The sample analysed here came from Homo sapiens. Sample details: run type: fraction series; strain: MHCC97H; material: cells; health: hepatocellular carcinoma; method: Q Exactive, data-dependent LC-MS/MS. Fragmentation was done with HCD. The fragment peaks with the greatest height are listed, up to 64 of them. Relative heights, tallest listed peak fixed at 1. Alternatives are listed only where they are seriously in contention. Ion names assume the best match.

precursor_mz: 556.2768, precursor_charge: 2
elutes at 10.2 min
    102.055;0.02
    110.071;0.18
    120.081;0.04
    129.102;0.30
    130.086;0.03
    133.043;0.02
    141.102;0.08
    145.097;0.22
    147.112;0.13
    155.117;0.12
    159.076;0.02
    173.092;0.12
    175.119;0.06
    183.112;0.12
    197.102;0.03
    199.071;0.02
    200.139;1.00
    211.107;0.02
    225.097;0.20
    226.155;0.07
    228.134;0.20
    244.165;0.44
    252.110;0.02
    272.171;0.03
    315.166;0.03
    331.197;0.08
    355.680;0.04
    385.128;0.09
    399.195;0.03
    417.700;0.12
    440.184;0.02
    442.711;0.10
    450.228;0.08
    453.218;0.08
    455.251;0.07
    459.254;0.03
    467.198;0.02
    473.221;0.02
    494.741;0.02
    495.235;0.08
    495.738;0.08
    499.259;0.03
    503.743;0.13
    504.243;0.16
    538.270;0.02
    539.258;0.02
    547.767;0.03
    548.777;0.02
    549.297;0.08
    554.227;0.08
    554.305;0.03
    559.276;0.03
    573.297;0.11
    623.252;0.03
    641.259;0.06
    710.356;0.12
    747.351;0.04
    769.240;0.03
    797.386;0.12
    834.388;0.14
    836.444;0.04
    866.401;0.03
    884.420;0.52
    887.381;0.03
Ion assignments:
| m/z | ion |
|---|---|
| 110.07 | immonium H |
| 129.10 | y1-H2O |
| 130.09 | y1-NH3 |
| 147.11 | y1 |
| 197.10 | int(SH-CO) |
| 200.14 | a2 |
| 211.11 | b2-NH3 |
| 225.10 | int(SH) |
| 226.16 | y2-H2O |
| 228.13 | b2 |
| 244.17 | y2 |
| 252.11 | int(HN) |
| 315.17 | b3 |
| 331.20 | y3 |
| 355.68 | y6++ |
| 399.20 | y7++ |
| 442.71 | y8++ |
| 459.25 | y4 |
| 467.20 | int(SHNQ) |
| 499.26 | y9++ |
| 539.26 | b5 |
| 547.77 | precursor-NH3++ |
| 573.30 | y5 |
| 710.36 | y6 |
| 797.39 | y7 |
| 866.40 | y8-H2O |
| 884.42 | y8 |
Candidates, best first: {"NISSHNQSPK": "confident"}
Molecular formula: C45H74N16O17
Theoretical neutral mass: 1110.5418 Da
Mass error: -2.5 ppm
Protein: Anaphase-promoting complex subunit 1 (ANAPC1, Q9H1A4)
Protein positions: 370-379
Order taken from the database: none